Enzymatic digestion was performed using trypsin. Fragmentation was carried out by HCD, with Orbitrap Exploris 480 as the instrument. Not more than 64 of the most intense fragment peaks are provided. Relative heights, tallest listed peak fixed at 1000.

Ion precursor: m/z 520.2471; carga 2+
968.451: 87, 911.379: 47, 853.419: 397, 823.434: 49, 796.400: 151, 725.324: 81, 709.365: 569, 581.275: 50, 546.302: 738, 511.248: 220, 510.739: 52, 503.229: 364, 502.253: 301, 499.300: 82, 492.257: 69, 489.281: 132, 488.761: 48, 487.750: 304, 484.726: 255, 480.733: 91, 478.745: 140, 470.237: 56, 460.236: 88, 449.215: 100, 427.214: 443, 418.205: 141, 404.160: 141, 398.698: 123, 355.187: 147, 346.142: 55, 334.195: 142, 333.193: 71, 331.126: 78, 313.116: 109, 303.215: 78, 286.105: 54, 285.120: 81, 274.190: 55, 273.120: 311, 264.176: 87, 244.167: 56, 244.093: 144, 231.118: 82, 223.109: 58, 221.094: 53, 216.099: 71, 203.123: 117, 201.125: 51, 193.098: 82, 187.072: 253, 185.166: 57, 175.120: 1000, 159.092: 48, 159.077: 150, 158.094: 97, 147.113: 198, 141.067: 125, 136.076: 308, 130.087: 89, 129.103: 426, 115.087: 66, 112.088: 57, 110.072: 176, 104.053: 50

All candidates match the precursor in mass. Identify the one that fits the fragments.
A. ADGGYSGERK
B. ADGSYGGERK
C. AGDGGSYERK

B: ADGSYGGERK.

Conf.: 0.99
Peak labels: 112.088 (imm(R-NH3)); 129.103 (y1-H2O); 130.087 (y1-NH3); 136.076 (imm(Y)); 147.113 (y1); 159.077 (a2); 187.072 (b2); 193.098 (int(YG-CO)); 216.099 (a3); 221.094 (int(YG)); 244.093 (b3); 303.215 (y2); 313.116 (b4-H2O); 331.126 (b4); 355.187 (y6++); 398.698 (y7++); 418.205 (y8-H2O++); 427.214 (y8++); 484.726 (y9++); 489.281 (y4); 546.302 (y5); 709.365 (y6); 796.400 (y7); 853.419 (y8); 968.451 (y9)